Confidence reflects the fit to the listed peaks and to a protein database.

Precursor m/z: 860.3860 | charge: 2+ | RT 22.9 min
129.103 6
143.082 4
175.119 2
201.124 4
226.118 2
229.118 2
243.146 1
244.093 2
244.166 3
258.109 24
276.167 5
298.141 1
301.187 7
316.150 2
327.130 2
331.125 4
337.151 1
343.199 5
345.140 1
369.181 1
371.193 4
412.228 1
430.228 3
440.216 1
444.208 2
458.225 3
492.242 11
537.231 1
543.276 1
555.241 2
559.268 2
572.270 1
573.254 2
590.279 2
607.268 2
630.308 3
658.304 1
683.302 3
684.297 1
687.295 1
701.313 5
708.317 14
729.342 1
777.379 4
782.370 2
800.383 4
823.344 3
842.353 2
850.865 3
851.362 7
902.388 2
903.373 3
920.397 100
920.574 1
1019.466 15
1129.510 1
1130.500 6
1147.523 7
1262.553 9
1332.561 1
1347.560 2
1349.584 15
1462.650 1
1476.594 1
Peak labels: y1 +R (175.119); y2 +T (276.167); y4 +SE (492.242); y5 +D (607.268); y6 +T (708.317); y7 +D (823.344); y8 +P (920.397); y9 +V (1019.466); y10 +Q (1147.523); y11 +D (1262.553); y12 +S (1349.584); b2 +AA (143.082); b3 +D (258.109); b4 +L (371.193); b5 +S (458.225); b6 +D (573.254); b7 +Q (701.313); b8 +V (800.383); y8-H2O (902.388); y8-NH3 (903.373); y10-H2O (1129.510); y10-NH3 (1130.500); y12-NH3 (1332.561); b5-H2O (440.216); b6-H2O (555.241); b7-H2O (683.302); b8-H2O (782.370); a4 (343.199); a5 (430.228); internal-LS (201.124); internal-DL (229.118); internal-DQ (244.093); internal-DLS-H2O (298.141); internal-DLS (316.150); internal-SDQ (331.125); internal-LSDQ (444.208)
First choice: AADLSDQVPDTDSETR
Probability correct: 0.99
Elemental formula: C68H110N20O32
Precursor error: -1.2 ppm
Intensity explained: 82%

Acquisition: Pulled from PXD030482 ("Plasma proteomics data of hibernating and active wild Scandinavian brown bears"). The sample was sourced from Ursus arctos arctos. Recorded for this sample: material: blood plasma (EDTA); extract: 50K MWCO filter permeate. The digest was prepared with trypsin. The fragmentation method was HCD, and the measurements were made on Q Exactive HF.